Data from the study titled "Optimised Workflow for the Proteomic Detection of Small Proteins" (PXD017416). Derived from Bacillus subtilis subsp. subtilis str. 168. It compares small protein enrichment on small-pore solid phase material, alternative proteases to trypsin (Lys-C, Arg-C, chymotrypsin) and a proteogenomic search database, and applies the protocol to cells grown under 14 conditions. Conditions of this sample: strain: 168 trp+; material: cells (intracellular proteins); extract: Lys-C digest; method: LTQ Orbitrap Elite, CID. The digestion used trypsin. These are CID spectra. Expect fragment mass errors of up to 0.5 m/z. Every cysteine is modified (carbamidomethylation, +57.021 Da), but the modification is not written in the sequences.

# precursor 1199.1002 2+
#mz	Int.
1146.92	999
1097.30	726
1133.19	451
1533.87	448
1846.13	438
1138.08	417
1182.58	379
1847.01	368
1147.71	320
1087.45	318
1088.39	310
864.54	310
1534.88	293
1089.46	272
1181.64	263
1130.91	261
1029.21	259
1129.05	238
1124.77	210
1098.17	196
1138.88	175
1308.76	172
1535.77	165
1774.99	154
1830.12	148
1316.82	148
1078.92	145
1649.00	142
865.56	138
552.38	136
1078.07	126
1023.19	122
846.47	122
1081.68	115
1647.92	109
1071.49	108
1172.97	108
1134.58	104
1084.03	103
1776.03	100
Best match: HSKPTQANPQGGISNQEAPIHVS
Confidence: 99%
Elemental formula: C101H161N33O35
Calculated monoisotopic mass: 2396.1833 Da
Mass error: +1.1 ppm
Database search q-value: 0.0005
Protein: Large ribosomal subunit protein uL24 (rplX, P0CI78)
Protein positions: 44-66
Measured neutral mass: 2396.186 Da
Termini: one end was not made by the enzyme
Order taken from the database: P4-T5, Q6-A7, P9-Q10, G11-I13, S14-E17, P19-H21
Ions assigned: 552.38 -> y5; 1081.68 -> y10; 1308.76 -> y13; 1533.87 -> y15; 1647.92 -> y16; 1847.01 -> y18; 1023.19 -> y20^2; 1087.45 -> y21^2; 1130.91 -> y22^2; 864.54 -> b8; 1316.82 -> b13; 1774.99 -> b17; 1846.13 -> b18; 1097.30 -> b21^2; 1146.92 -> b22^2; 846.47 -> b8-H2O; 1071.49 -> b10-H2O; 865.56 -> b8+i; 1534.88 -> y15+i; 1776.03 -> b17+i